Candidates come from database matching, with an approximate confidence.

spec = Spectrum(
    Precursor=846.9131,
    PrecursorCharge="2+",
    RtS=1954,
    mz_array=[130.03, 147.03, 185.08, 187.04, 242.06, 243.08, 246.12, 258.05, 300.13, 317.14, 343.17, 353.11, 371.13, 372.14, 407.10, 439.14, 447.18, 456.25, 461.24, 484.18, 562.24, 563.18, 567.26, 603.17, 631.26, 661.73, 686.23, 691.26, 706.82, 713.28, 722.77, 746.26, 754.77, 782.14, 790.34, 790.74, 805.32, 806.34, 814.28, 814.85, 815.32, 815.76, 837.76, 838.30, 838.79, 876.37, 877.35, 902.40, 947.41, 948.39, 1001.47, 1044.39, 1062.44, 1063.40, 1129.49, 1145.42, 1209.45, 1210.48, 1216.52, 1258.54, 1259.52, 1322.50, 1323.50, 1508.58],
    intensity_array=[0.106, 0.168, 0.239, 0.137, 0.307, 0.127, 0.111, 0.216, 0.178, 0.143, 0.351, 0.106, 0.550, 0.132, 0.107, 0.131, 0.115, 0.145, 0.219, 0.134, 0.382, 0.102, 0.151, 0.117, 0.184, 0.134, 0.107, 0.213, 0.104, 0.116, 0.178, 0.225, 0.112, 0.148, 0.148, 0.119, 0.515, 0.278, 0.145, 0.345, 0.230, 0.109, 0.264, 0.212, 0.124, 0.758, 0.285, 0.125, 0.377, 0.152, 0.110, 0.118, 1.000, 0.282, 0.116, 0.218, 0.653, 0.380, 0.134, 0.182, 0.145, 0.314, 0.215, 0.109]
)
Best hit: LAGELM[Oxidation]DAANETGSAVK
Est. probability: 99%
Next best: none found
PTMs: oxidation on M6 | Molecular formula: C69H117N19O28S | Theoretical neutral mass: 1691.8036 Da
Peak assignments: 1062.44: y11; 876.37: y9; 1209.45: y12; 371.13: b4; 805.32: y8; 562.24: y6; 1210.48: y12 isotope; 947.41: y10; 343.17: a4; 1322.50: y13; 242.06: b3; 877.35: y9 isotope; 1063.40: y11 isotope; 806.34: y8 isotope; 837.76: precursor-H2O(2+); 185.08: b2; 746.26: b7; 461.24: y5; 1323.50: y13 isotope; 691.26: y7; 631.26: b6; 300.13: y3-NH3; 147.03: y1; 948.39: y10 isotope; 790.34: y16(2+); 456.25: a5; 317.14: y3; 661.73: y13(2+); 484.18: b5; 372.14: b4 isotope; 1044.39: y11-H2O; 603.17: a6; 754.77: y15(2+); 246.12: y2; 1508.58: y15; 353.11: b4-H2O; 130.03: y1-NH3; 563.18: y6 isotope

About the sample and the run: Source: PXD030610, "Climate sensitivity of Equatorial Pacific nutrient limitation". 100–120 l seawater filtered on 3 µm and 0.2 µm filters; SDS/HEPES extraction, magnetic bead (SP3) cleanup, trypsin digestion; C18 nanoLC, 100-min gradient, Orbitrap Fusion DDA with ion-trap MS/MS; label-free spectral counting. Sample conditions: organism: marine plankton community; material: filtered near-surface seawater particles. For digestion, trypsin was used. The mass spectrometer was Orbitrap Fusion. The fragment scans are low resolution (about ±0.5 m/z).